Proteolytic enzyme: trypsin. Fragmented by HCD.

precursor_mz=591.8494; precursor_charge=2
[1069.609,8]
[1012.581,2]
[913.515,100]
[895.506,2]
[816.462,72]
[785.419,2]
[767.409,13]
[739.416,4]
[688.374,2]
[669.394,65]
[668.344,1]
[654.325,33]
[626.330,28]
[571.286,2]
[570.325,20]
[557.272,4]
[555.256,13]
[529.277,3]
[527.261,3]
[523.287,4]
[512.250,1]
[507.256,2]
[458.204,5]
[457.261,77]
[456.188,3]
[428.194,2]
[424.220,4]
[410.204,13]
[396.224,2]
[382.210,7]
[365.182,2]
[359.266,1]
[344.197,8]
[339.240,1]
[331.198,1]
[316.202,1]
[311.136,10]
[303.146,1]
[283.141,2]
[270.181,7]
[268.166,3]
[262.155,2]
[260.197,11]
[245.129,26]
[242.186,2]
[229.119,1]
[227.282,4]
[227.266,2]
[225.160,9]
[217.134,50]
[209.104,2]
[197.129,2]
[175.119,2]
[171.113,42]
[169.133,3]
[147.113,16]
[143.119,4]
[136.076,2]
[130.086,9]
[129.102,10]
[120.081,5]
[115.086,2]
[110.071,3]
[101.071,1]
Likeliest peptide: IGVPFVD(-h2o)GGVIK
Assignment confidence: leaning
Alternatives: -
Precursor neutral mass: 1181.684 Da
Peak labels: 120.081: immonium F; 129.102: y1-H2O; 130.086: y1-NH3; 143.119: a2; 147.113: y1; 169.133: VP-CO internal; 171.113: b2; 197.129: VP internal; 217.134: PF-CO internal; 242.186: a3; 245.129: PF internal; 260.197: y2; 270.181: b3; 311.136: VD(-h2o)GG internal; 344.197: VPF internal; 359.266: y3; 457.261: y9²⁺; 555.256: PFVD(-h2o)GG internal; 570.325: y6; 669.394: y7; 739.416: a8; 767.409: b8; 816.462: y8; 895.506: y9-H2O; 913.515: y9; 1012.581: y10; 1069.609: y11